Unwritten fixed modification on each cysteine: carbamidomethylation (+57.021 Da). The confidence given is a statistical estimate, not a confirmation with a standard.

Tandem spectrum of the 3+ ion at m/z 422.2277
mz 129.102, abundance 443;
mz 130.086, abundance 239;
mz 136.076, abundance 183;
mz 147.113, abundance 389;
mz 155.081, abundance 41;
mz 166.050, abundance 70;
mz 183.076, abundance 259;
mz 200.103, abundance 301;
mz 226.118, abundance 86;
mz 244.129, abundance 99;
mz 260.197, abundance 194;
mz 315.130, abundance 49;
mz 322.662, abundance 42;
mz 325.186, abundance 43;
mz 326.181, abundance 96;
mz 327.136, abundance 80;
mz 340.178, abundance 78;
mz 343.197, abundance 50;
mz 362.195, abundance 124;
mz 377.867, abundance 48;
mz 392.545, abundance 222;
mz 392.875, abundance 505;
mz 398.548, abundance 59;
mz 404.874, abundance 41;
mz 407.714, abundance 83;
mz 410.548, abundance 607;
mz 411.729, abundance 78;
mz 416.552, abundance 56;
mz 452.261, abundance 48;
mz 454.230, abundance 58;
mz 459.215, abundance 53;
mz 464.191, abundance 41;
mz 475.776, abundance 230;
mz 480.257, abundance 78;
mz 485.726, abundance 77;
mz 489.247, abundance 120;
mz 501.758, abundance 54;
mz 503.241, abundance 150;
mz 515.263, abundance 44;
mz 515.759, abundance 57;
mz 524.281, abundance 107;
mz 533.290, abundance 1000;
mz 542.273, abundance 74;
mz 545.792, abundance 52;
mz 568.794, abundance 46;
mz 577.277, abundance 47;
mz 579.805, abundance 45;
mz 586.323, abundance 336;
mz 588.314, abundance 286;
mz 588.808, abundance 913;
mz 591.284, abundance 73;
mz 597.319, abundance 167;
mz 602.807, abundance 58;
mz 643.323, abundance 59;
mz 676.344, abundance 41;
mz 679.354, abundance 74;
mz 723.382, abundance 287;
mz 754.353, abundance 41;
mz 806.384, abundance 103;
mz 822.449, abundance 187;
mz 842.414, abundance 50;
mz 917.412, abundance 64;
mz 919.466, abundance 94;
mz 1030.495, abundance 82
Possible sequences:
#1 AQDKVHYYIK, probability 99%
Modifications: none; Molecular formula: C59H89N15O16; Theoretical neutral mass: 1263.6612 Da; Precursor mass error: +0.1 ppm; Matched intensity: 67%; Precursor neutral mass: 1263.661 Da
Ion assignments:
129.102	y1-H2O
130.086	y1-NH3
136.076	imm Y
147.113	y1
183.076	b2-NH3
200.103	b2
244.129	int DK
260.197	y2
315.130	b3
327.136	int YY
340.178	b6^2+
343.197	int DKV
362.195	y5^2+
398.548	y9^3+
411.729	y6^2+
416.552	precursor-NH3^3+
464.191	int HYY
475.776	y7^2+
480.257	int DKVH
503.241	b8^2+
524.281	b5-H2O
533.290	y8^2+
577.277	int HYYI
586.323	y4
588.314	y9-H2O^2+
588.808	y9-NH3^2+
597.319	y9^2+
679.354	b6
723.382	y5
822.449	y6
842.414	b7

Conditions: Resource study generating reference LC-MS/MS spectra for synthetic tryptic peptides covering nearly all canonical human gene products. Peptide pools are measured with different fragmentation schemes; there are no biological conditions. Fragmentation | HCD. The sample consists of synthetic peptides.